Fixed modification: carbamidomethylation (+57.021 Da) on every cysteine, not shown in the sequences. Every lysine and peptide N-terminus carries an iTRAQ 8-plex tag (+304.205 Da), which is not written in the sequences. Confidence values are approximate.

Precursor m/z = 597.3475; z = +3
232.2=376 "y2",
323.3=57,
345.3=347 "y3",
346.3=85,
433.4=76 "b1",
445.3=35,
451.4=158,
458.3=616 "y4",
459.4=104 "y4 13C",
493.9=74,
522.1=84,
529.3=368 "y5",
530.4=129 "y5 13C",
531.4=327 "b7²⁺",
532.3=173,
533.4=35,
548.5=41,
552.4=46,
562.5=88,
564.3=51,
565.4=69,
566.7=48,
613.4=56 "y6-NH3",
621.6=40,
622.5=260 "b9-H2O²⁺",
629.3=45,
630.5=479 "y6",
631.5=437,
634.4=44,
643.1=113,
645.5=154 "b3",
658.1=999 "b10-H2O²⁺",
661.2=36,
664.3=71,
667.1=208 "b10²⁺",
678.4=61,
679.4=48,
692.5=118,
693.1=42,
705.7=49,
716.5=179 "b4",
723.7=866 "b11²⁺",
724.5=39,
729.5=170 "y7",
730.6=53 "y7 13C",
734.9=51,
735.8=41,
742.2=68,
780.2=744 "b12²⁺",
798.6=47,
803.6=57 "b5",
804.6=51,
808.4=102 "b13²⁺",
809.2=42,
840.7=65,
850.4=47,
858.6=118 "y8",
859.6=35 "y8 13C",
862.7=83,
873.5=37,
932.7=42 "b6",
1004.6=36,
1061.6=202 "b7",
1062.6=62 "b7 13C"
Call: QVLASEEVTALLGR
Confidence: 99%
Mods: only the fixed ones | Chemical formula: C71[13C]7H136N21[15N]O25 | Monoisotopic mass: 1789.0252 Da | Observed mass: 1789.021 Da | Order not fixed by the main ion series: V2-L3

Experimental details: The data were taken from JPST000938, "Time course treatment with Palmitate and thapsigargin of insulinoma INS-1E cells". The sample comes from Rattus rattus. Conditions of this sample: material: INS-1E insulinoma cells; strain: INS-1E. The proteins were cleaved with trypsin. Data were collected with CID fragmentation on LTQ Orbitrap Velos. Fragments were measured at unit resolution, so match them within 0.5 m/z.